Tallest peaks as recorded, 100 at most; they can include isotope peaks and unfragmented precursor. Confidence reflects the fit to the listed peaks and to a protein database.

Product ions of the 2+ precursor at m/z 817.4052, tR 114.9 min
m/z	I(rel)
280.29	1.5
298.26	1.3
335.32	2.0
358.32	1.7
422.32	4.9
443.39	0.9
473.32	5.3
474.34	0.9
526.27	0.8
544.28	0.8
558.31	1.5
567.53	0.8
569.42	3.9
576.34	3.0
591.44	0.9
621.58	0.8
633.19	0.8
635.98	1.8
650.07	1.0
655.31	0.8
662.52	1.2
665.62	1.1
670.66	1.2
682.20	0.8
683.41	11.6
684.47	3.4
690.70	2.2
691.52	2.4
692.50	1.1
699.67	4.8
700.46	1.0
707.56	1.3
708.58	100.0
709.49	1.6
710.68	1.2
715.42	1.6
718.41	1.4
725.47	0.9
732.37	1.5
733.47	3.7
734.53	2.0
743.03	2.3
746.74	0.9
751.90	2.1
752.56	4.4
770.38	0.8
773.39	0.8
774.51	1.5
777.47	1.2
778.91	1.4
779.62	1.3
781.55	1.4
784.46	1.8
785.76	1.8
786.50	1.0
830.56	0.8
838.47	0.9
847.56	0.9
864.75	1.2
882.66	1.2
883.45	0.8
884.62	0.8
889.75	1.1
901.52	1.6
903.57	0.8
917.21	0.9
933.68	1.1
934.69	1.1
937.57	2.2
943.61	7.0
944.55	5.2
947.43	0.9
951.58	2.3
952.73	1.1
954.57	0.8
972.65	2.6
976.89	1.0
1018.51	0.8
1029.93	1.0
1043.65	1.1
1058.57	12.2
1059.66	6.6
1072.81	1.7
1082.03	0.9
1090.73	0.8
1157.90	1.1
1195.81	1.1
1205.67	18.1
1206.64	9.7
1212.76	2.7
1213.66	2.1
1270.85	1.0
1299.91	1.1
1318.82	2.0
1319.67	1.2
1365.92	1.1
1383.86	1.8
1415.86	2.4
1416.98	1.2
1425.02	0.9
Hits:
1. MSPLFDFLNFSTSK | fairly high
PTMs: none; Molecular formula: C76H112N16O22S; Monoisotopic mass: 1632.7858 Da; Share of listed intensity explained: 66%; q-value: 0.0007; Protein: Lppt protein (mhp384, Q600S0); Protein's organism: Mesomycoplasma hyopneumoniae; Residues the ladder does not order: P3-L4, F7-L8, T12-K14
Explained peaks: 335.32 -> y3; 422.32 -> y4; 569.42 -> y5; 576.34 -> b5; 683.41 -> y6; 684.47 -> y6 M+1; 691.52 -> b6; 692.50 -> b6 M+1; 708.58 -> y12^2; 743.03 -> y13-18^2; 751.90 -> y13^2; 943.61 -> y8; 944.55 -> y8 M+1; 951.58 -> b8; 952.73 -> b8 M+1; 1058.57 -> y9; 1059.66 -> y9 M+1; 1205.67 -> y10; 1206.64 -> y10 M+1; 1212.76 -> b10; 1213.66 -> b10 M+1; 1415.86 -> y12; 1416.98 -> y12 M+1

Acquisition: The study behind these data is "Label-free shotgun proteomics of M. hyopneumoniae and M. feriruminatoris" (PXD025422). Organisms in this study: Mesomycoplasma hyopneumoniae 232 and Mycoplasma feriruminatoris. Recorded for this sample: strain: 232; material: cells; medium: Hayflick medium without glucose with 0.5% sodium pyruvate; time: 48 h growth. The peptides result from digestion with trypsin. Fragmentation by CID; spectra measured on LTQ Orbitrap Velos. Expect fragment mass errors of up to 0.5 m/z.